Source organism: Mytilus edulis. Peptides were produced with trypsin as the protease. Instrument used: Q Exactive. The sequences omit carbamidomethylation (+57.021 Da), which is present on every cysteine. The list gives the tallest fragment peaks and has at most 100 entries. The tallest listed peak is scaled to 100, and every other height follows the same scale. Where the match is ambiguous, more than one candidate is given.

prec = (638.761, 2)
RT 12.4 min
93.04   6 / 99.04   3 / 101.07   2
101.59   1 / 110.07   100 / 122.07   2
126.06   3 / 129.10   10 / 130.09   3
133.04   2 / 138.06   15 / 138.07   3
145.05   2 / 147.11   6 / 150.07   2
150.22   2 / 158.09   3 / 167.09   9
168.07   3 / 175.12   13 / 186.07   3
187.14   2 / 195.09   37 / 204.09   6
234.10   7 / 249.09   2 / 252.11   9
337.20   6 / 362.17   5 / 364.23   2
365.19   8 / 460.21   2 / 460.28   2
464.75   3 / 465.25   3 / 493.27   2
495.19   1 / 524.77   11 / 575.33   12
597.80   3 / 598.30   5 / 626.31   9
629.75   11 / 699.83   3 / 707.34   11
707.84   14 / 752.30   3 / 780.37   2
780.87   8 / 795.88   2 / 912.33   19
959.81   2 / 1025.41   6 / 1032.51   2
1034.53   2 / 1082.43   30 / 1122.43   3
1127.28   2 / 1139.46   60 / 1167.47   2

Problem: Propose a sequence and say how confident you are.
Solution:
- HGGICDCQSSR (99%)

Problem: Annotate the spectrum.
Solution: 101.07 imm. Q; 110.07 imm. H; 133.04 imm. C(cam); 158.09 y1-NH3; 167.09 a2; 175.12 y1; 195.09 b2; 234.10 b3-H2O; 252.11 b3; 337.20 a4; 365.19 b4; 460.21 y4-NH3; 629.75 p-H2O²⁺; 752.30 y6; 912.33 y7; 1025.41 y8; 1082.43 y9; 1122.43 y10-NH3; 1139.46 y10

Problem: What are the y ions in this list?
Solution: y1, y6, y7, y8, y9 and y10.